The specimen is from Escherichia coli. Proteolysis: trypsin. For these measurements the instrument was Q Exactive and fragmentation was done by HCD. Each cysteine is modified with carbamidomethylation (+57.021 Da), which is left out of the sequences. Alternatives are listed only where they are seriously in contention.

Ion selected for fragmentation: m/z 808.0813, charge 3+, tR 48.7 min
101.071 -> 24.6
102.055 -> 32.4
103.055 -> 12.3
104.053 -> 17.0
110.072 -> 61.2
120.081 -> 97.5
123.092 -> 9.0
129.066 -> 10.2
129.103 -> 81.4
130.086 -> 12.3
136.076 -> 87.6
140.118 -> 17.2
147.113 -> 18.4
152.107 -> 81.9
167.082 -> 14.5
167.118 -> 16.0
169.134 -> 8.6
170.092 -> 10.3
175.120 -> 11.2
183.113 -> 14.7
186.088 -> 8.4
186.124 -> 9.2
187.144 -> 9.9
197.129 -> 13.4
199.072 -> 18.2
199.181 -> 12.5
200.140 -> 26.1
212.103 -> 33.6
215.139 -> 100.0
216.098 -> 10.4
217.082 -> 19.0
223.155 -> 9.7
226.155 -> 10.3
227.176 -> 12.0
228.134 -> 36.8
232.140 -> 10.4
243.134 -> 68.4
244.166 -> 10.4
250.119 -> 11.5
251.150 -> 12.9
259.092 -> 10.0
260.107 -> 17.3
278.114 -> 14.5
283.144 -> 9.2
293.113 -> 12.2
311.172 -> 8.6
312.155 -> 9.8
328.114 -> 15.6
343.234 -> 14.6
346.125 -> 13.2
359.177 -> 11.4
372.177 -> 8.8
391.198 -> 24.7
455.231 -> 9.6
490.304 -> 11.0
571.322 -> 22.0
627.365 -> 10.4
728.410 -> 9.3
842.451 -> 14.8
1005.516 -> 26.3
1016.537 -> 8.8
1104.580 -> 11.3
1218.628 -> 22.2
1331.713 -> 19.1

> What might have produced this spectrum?
  IEESEINYLLNVYNTHFK(+68.03)K (confidence 0.99)

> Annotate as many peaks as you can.
- 102.055: immonium E
- 110.072: immonium H
- 120.081: immonium F
- 129.103: y1-18
- 130.086: y1-17
- 136.076: immonium Y
- 147.113: y1
- 199.072: internal ES-18
- 199.181: internal LL-28
- 200.140: internal IN-28
- 215.139: a2
- 216.098: internal NT
- 217.082: internal ES
- 227.176: internal LL
- 228.134: internal IN
- 243.134: b2
- 250.119: internal NY-28
- 259.092: internal EE
- 278.114: internal NY
- 328.114: internal EES-18
- 343.234: y2
- 346.125: internal EES
- 372.177: b3
- 391.198: internal INY
- 490.304: y3
- 627.365: y4
- 728.410: y5
- 842.451: y6
- 1005.516: y7
- 1104.580: y8
- 1218.628: y9
- 1331.713: y10

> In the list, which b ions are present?
b2 and b3.